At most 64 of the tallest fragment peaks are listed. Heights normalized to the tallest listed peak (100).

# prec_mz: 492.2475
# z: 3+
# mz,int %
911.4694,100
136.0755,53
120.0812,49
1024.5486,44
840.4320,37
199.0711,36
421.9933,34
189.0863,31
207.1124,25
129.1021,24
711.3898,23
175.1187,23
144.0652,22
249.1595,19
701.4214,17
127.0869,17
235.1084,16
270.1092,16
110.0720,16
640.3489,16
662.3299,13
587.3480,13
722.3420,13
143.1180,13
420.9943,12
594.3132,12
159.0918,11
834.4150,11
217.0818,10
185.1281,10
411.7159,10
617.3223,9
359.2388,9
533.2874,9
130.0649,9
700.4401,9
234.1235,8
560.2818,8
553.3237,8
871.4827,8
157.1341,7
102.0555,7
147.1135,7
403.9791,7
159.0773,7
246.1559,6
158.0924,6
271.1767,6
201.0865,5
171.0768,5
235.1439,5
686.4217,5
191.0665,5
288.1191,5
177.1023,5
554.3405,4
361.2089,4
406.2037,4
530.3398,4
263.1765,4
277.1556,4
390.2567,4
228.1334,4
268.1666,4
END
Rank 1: DTAYLAEASH[Carbamidomethyl]IAR
P(correct): 90%
PTMs: carbamidomethylation on H10; Molecular formula: C63H99N19O22; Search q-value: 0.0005
Fragment assignments: y1+ at 175.1187; y2+ at 246.1559; y3+ at 359.2388; y4+ at 553.3237; y5+ at 640.3489; y6+ at 711.3898; y7+ at 840.4320; y8+ at 911.4694; y9+ at 1024.5486; y10++ at 594.3132; b2+ at 217.0818; b3+ at 288.1191; y1-NH3+ at 158.0924; y7-H2O++ at 411.7159; b2-H2O+ at 199.0711; b3-H2O+ at 270.1092; a2+ at 189.0863; int. LA-CO at 157.1341; int. AS at 159.0773; int. LA at 185.1281; int. AE at 201.0865; int. AY-CO at 207.1124; int. AY at 235.1084; int. YL-CO at 249.1595; int. YL at 277.1556; imm E at 102.0555; imm H at 110.0720; imm Y at 136.0755

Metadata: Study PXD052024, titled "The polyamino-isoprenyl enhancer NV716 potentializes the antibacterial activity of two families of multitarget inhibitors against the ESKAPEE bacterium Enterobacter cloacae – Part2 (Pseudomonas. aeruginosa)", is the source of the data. The sample comes from Pseudomonas aeruginosa BWHPSA046. Sample conditions: strain: PAO1; material: total cell lysate; extract: streptavidin enrichment of desthiobiotin-clicked proteins. Enzyme: trypsin. Acquisition instrument: Q Exactive Plus. Fragment m/z values are singly charged equivalents where a charge could be assigned, and as recorded otherwise.